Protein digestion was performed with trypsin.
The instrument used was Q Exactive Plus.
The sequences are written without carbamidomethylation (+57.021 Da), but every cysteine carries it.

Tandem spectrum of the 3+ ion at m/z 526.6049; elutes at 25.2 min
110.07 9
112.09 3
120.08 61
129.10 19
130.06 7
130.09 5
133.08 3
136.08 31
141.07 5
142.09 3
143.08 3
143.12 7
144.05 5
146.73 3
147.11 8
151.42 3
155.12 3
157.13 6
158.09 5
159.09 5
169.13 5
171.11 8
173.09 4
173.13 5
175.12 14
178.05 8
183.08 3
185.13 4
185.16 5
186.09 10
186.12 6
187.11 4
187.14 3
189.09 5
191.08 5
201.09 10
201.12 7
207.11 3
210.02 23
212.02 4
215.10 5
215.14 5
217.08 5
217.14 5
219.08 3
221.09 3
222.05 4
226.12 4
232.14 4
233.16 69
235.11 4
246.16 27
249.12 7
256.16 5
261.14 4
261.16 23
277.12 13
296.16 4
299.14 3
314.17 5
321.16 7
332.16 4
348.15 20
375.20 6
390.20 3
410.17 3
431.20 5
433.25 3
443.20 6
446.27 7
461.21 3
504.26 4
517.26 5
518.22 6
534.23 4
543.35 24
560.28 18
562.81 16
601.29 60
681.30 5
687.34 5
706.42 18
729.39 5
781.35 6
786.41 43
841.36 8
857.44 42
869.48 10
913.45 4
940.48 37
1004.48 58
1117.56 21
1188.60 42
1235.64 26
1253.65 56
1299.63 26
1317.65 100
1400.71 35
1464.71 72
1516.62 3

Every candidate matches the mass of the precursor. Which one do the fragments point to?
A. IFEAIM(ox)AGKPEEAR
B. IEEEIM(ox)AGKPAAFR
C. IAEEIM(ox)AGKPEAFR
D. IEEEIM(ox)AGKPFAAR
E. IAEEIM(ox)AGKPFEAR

A.

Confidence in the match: 99%
Interpreted peaks: 112.09: imm. R-NH3, 120.08: imm. F, 157.13: internal-AI-CO, 158.09: y1-NH3, 173.09: internal-EA-CO, 175.12: y1, 183.08: internal-EA-H2O, 185.13: internal-AI, 186.12: internal-GK, 191.08: internal-M(ox)A-CO, 201.09: internal-EA, 219.08: internal-M(ox)A, 233.16: a2, 246.16: y2, 249.12: internal-FE-CO, 261.16: b2, 277.12: internal-FE, 296.16: internal-EAI-H2O, 314.17: internal-EAI, 332.16: internal-AIM(ox), 348.15: internal-FEA, 375.20: y3, 390.20: b3, 601.29: y5, 729.39: y6, 786.41: y7, 857.44: y8, 940.48: y9-CH4SO, 1004.48: y9, 1117.56: y10, 1188.60: y11, 1253.65: y12-CH4SO, 1299.63: y12-H2O, 1317.65: y12, 1400.71: y13-CH4SO, 1464.71: y13